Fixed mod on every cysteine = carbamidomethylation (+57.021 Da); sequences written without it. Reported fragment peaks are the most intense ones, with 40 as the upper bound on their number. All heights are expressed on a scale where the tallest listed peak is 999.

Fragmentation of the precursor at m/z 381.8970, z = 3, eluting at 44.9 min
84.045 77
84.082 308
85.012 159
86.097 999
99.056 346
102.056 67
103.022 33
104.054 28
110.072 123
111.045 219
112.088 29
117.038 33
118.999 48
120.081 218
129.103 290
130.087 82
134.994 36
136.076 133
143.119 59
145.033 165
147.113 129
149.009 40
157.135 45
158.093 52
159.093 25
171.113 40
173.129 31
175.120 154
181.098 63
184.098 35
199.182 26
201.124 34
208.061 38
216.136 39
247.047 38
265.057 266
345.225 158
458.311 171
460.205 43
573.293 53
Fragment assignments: 175.120 y1+, 345.225 y3+, 458.311 y4+, 216.136 b2+, 460.205 b4+, 573.293 b5+, 158.093 y1-NH3+, 84.045 E-H2O immonium, 84.082 K-NH3 immonium, 86.097 L/I immonium, 102.056 E immonium, 112.088 R-NH3 immonium
ID: SKEDIIIGLR
ID confidence: 0.99
Calculated mass: 1142.6659 Da; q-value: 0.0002; Protein match: Uncharacterized protein (KsCSTR_20140, Q1Q2P7); Location: 124-133; Taxon: Kuenenia stuttgartiensis; Precursor neutral mass: 1142.669 Da; Residues whose order the peaks leave open: S1-K2, E3-D4, G8-L9

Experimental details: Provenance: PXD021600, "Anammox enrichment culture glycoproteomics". The study covers Candidatus Kuenenia stuttgartensis and Candidatus Brocadia sapporoensis. Sample conditions: material: enrichment culture biomass. Digestion: trypsin. Instrument: Q Exactive (fragmentation by HCD).